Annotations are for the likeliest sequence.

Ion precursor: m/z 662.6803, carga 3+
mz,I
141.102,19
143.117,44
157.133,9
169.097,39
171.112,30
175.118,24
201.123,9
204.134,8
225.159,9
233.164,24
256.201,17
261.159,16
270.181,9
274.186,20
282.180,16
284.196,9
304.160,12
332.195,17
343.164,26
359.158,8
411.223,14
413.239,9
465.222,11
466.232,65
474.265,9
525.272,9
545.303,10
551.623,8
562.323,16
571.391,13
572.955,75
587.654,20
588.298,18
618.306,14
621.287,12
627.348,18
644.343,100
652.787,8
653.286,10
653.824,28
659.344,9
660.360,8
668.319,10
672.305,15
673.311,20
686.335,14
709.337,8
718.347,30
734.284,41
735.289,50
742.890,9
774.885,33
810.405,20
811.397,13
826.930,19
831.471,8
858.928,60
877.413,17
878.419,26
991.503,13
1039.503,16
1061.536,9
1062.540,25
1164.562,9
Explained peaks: a2 = 143.117, b2 = 171.112, y1 = 175.118, b3 = 270.181, y2 = 274.186, int PAI = 282.180, int PAIE = 411.223, y4 = 474.265, y9(2+) = 525.272, y5 = 545.303, y16(3+) = 572.955, y11(2+) = 618.306, y12(2+) = 653.824, y13-18(2+) = 709.337, y13(2+) = 718.347, y14-64(2+) = 742.890, y14(2+) = 774.885, y15(2+) = 810.405, y16-64(2+) = 826.930, y7 = 831.471, y16(2+) = 858.928, y10 = 1164.562
Best hit: GLVPAIEAADAM(+15.99)TK(+57.02)AAEVR (confidence 75%)

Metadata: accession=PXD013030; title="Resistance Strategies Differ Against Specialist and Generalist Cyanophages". Conditions of this sample: organism: Synechococcus; treatment: cyanophage infection. Digestion of the proteins employed trypsin. Fragmentation was carried out by HCD, with Q Exactive as the instrument.